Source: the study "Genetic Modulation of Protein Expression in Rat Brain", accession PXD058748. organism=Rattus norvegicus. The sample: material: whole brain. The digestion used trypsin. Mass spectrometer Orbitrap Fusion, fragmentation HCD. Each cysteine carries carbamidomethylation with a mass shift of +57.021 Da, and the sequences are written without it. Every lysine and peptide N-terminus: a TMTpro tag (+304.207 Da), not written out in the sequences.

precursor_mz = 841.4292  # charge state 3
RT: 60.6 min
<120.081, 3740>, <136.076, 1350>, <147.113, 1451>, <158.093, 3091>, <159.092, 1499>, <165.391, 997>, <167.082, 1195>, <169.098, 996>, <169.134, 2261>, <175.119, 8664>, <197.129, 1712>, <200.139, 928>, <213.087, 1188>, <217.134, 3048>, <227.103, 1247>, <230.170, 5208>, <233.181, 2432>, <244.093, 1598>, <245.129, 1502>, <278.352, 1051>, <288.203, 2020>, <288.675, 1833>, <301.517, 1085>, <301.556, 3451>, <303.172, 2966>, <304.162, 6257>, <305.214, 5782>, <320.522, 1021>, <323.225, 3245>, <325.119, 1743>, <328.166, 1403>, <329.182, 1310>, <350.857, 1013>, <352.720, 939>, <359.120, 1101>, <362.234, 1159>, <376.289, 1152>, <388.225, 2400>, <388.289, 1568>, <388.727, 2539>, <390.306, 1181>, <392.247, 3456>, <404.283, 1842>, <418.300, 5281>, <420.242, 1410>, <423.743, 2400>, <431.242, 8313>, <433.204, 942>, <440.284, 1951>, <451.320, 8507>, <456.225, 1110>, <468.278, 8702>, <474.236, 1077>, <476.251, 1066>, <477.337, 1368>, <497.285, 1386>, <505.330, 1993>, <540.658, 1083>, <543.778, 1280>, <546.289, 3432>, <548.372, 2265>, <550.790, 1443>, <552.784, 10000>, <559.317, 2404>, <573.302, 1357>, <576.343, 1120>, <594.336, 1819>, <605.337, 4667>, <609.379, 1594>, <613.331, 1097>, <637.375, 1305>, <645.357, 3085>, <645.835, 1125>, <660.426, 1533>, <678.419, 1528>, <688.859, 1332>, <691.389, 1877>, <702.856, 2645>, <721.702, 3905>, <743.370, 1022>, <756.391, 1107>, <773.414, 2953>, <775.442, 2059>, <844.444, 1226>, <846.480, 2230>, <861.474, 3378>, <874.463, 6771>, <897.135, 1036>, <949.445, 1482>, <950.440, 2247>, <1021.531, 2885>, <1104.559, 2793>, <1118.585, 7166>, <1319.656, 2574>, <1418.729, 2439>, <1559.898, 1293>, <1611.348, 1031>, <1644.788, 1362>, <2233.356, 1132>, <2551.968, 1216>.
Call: RDLGDQDVSNPFTQVLEER - 95%
Modifications: only the fixed ones
Elemental formula: C101[13C]7H173N29[15N]2O38
Calculated monoisotopic mass: 2521.2733 Da
Precursor mass error: -3.0 ppm
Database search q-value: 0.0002
From protein: Nedd4 binding protein 3 (N4bp3, Q3LUD3)
Location: 264-282
Measured neutral mass: 2521.266 Da
Order not fixed by the main ion series: R1-D2, L3-D5, Q6-D7
Fragment annotation:
mz,ion
175.119,y1
304.162,y2
433.204,y3
546.289,y4
645.357,y5
773.414,y6
874.463,y7
1021.531,y8
1118.585,y9
1319.656,y11
1418.729,y12
576.343,b2
288.675,b2^2+
861.474,b5
431.242,b5^2+
1104.559,b7
552.784,b7^2+
645.835,b9^2+
702.856,b10^2+
158.093,y1-NH3
756.391,y6-NH3
550.790,y9-H2O^2+
1644.788,y14-NH3
559.317,b2-NH3
844.444,b5-NH3
543.778,b7-H2O^2+
329.182,internal TQV
359.120,internal DQD
474.236,internal PFTQ
476.251,internal FTQV
573.302,internal PFTQV
120.081,Imm-F
305.214,tag ion